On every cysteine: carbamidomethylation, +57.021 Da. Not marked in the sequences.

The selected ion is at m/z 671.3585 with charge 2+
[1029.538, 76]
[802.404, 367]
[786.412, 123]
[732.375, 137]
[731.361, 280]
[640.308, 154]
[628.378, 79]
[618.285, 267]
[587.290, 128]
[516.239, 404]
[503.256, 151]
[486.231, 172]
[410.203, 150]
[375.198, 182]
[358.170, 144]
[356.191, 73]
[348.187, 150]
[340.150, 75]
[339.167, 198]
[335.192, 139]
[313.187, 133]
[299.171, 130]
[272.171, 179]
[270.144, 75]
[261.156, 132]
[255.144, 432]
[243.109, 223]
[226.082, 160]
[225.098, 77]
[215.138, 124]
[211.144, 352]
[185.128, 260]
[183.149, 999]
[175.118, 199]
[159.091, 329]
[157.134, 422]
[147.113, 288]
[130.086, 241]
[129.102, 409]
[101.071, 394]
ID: ALQNLALDQNNK (0.99)
PTMs: none
Calculated mass: 1340.7048 Da
Explained intensity: 47%
Backbone bonds with an ion: 9 of 11
Protein: Uncharacterized protein (PTTT1_LOCUS31355, A0A8J9X3Y5)
Residues the ladder does not order: A1-L2, N4-L5
Fragment matches:
[1029.538, 76] (y9)
[802.404, 367] (y7)
[786.412, 123] (?)
[732.375, 137] (?)
[731.361, 280] (y6)
[640.308, 154] (?)
[628.378, 79] (?)
[618.285, 267] (y5)
[587.290, 128] (?)
[516.239, 404] (?)
[503.256, 151] (y4)
[486.231, 172] (y4-NH3)
[410.203, 150] (b4-NH3)
[375.198, 182] (y3)
[358.170, 144] (y3-NH3)
[356.191, 73] (int(LQN))
[348.187, 150] (?)
[340.150, 75] (?)
[339.167, 198] (?)
[335.192, 139] (?)
[313.187, 133] (b3)
[299.171, 130] (int(NLA))
[272.171, 179] (?)
[270.144, 75] (?)
[261.156, 132] (y2)
[255.144, 432] (?)
[243.109, 223] (?)
[226.082, 160] (?)
[225.098, 77] (?)
[215.138, 124] (?)
[211.144, 352] (?)
[185.128, 260] (b2)
[183.149, 999] (?)
[175.118, 199] (?)
[159.091, 329] (?)
[157.134, 422] (a2)
[147.113, 288] (y1)
[130.086, 241] (y1-NH3)
[129.102, 409] (y1-H2O)
[101.071, 394] (Q immonium)

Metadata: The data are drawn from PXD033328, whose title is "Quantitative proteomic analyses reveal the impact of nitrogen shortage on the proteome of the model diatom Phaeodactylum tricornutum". Material from Phaeodactylum tricornutum was analysed. Cleaved with trypsin. Data were collected with HCD fragmentation on Q Exactive HF.